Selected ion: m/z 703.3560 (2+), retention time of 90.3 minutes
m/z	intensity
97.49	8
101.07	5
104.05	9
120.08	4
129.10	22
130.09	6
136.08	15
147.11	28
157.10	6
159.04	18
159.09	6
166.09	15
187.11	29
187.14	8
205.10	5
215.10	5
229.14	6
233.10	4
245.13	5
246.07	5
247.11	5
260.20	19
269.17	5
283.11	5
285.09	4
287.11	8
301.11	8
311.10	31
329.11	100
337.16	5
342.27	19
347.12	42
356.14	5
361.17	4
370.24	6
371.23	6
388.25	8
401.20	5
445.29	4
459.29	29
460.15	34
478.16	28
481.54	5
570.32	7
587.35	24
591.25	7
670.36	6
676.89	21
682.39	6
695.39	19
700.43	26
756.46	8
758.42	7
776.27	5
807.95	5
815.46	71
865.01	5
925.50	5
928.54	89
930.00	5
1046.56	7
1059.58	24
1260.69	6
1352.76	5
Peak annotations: 101.07 = Q immonium; 104.05 = M immonium; 129.10 = y1-H2O+; 130.09 = y1-NH3+; 147.11 = y1+; 159.04 = b1+; 205.10 = internal TM-CO; 233.10 = internal TM; 245.13 = internal ML; 246.07 = b2+; 260.20 = y2+; 329.11 = b3-H2O+; 347.12 = b3+; 370.24 = y3-H2O+; 371.23 = y3-NH3+; 388.25 = y3+; 459.29 = y4+; 460.15 = b4-H2O+; 478.16 = b4+; 570.32 = y5-NH3+; 587.35 = y5+; 591.25 = b5+; 700.43 = y6+; 815.46 = y7+; 928.54 = y8+; 1059.58 = y9+
Best candidate: (+43.01)-DSTMLDLQAQLK 0.99
Modifications: carbamylation on the N-terminus; Calculated mass: 1404.6919 Da; Bonds covered: 11 of 11; Protein: ERC protein 2 (ERC2, O15083); Taxon: Homo sapiens; Observed mass: 1404.697 Da; Order not shown by the fragments: none

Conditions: Sample organism: Homo sapiens. Recorded for this sample: strain: U2OS; extract: His10-SUMO-2 conjugate purification (denaturing). Digestion protease: trypsin. Fragment ions were generated by HCD.